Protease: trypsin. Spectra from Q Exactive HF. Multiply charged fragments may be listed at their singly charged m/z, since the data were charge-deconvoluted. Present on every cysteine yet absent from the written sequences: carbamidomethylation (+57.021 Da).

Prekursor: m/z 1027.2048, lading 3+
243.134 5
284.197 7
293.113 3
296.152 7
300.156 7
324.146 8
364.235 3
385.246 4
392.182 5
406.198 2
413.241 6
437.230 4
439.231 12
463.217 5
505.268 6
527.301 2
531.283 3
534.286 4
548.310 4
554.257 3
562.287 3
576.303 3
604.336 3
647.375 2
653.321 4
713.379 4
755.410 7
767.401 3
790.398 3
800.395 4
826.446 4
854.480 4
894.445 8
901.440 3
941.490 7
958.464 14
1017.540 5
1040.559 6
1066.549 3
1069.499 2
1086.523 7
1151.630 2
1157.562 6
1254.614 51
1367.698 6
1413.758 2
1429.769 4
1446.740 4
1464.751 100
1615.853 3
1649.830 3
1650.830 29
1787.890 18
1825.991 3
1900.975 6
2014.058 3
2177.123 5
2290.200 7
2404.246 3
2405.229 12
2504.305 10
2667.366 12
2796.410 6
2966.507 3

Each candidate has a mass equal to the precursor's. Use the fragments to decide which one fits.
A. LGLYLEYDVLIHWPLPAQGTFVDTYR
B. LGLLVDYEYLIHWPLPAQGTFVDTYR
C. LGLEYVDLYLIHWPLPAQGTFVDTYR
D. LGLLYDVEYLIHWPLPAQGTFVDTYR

The peptide is LGLEYVDLYLIHWPLPAQGTFVDTYR (C). Matched b and y ion counts: 23 for A, 24 for B, 31 for C and 25 for D.

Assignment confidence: confident, 99%
Peak annotations: int(LE) 243.134, b3 284.197, int(EY) 293.113, int(HW-CO) 296.152, int(GLE) 300.156, int(HW) 324.146, int(LIH) 364.235, a4 385.246, int(EYV) 392.182, int(LEY) 406.198, b4 413.241, int(IHW) 437.230, y3 439.231, int(GLEY) 463.217, int(LEYV) 505.268, int(YLIH) 527.301, int(IHWP) 534.286, a5 548.310, y4 554.257, b5 576.303, y5 653.321, b7 790.398, y6 800.395, y15^2+ 894.445, y7 901.440, y8 958.464, b9 1066.549, y9-NH3 1069.499, y9 1086.523, y10 1157.562, y11 1254.614, y12 1367.698, b12 1429.769, y13-H2O 1446.740, y13 1464.751, b13 1615.853, y14 1650.830, y15 1787.890, b15 1825.991, y16 1900.975, y17 2014.058, y18 2177.123, y19 2290.200, y20 2405.229, y21 2504.305, y22 2667.366, y23 2796.410, y25 2966.507